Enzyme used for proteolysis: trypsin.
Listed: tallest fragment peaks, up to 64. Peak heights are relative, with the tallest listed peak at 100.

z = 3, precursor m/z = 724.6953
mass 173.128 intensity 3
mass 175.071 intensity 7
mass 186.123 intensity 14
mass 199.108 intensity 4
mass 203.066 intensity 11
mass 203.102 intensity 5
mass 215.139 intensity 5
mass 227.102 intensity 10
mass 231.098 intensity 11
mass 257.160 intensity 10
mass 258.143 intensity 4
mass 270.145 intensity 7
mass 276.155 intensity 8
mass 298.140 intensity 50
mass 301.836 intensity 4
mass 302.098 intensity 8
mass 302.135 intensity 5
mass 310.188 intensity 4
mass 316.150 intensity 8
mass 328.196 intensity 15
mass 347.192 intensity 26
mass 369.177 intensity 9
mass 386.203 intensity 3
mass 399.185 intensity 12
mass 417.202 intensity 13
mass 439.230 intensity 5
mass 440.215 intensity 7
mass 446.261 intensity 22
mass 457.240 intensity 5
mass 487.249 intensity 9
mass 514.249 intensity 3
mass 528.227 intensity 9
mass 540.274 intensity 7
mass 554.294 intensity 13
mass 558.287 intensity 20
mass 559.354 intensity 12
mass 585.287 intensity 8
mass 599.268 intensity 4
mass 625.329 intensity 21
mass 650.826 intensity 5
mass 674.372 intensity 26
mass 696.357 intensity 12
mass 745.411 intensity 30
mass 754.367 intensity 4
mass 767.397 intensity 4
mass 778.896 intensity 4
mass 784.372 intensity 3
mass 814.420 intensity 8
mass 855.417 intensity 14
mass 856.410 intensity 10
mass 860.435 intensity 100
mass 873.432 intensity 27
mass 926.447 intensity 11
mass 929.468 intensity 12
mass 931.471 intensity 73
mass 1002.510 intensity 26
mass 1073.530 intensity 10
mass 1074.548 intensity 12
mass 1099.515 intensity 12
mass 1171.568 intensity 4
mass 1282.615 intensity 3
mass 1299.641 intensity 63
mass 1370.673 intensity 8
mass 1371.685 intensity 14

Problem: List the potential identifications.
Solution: DSITEAGKAPEAAAN[+0.9840]ADIVAEK (99%)

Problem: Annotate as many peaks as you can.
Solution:
- 860.435: y8
- 931.471: y9
- 1299.641: y13
- 298.140: b3-H2O
- 745.411: y7
- 873.432: b9
- 1002.510: y10
- 674.372: y6
- 347.192: y3
- 446.261: y4
- 328.196: int(AGKA)
- 855.417: b9-H2O
- 186.123: int(GK)
- 417.202: b4
- 399.185: b4-H2O
- 203.066: b2
- 231.098: int(TE)
- 227.102: int(PE)
- 856.410: b9-NH3
- 257.160: int(AGK)
- 528.227: b5-H2O
- 369.177: int(APEA)
- 302.098: int(N[+0.9840]AD)
- 316.150: b3
- 276.155: y2
- 1370.673: y14
- 440.215: int(PEAAA)
- 175.071: a2
- 215.139: int(IT)
- 302.135: int(TEA)
- 203.102: int(TE-CO)
- 199.108: int(PE-CO)
- 258.143: y2-H2O
- 599.268: b6-H2O
- 386.203: int(EAGK)
- 1282.615: y13-NH3

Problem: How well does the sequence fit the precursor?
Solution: The calculated m/z comes out at 724.6937, for an error of +2.2 ppm.

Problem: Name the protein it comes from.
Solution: Uncharacterized protein (SMACR_06292, A0A8S8ZWH9), residues 638 to 659.